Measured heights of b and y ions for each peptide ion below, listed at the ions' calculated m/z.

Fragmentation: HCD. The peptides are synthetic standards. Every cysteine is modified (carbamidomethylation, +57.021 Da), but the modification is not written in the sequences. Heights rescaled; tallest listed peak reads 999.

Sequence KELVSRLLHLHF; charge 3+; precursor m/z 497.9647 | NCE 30
166.086	290	y1
258.145	40	b2
303.145	669	y2
357.219	30	b6++
371.229	30	b3
413.761	10	b7++
416.229	100	y3
470.297	60	b4
511.798	60	y8++
538.832	410	b9++
553.288	80	y4
561.333	180	y9++
595.374	509	b10++
617.875	699	y10++
663.904	160	b11++
666.372	10	y5
682.396	999	y11++
939.599	20	b8
1076.657	20	b9
1189.742	30	b10

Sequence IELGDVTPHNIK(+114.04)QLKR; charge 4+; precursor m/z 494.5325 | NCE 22
243.134	370	b2
356.218	20	b3
416.583	40	y9+++
450.265	10	y10+++
483.288	50	y11+++
507.314	10	y7++
521.630	50	y12+++
540.637	300	y13+++
575.844	30	y8++
578.332	999	y14+++
621.346	110	y15+++
624.370	260	y9++
627.335	10	b6
674.894	150	y10++
724.428	70	y11++
781.942	90	y12++
810.452	260	y13++

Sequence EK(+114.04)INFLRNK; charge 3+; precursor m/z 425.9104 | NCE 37
147.113	180	y1
209.132	10	y3++
261.156	170	y2
265.674	40	y4++
339.208	270	y5++
372.188	50	b2
396.230	300	y6++
417.257	749	y3
452.772	230	y7++
485.272	50	b3
508.288	50	b7++
530.341	999	y4
677.409	789	y5
791.452	869	y6
904.536	270	y7
1015.568	10	b7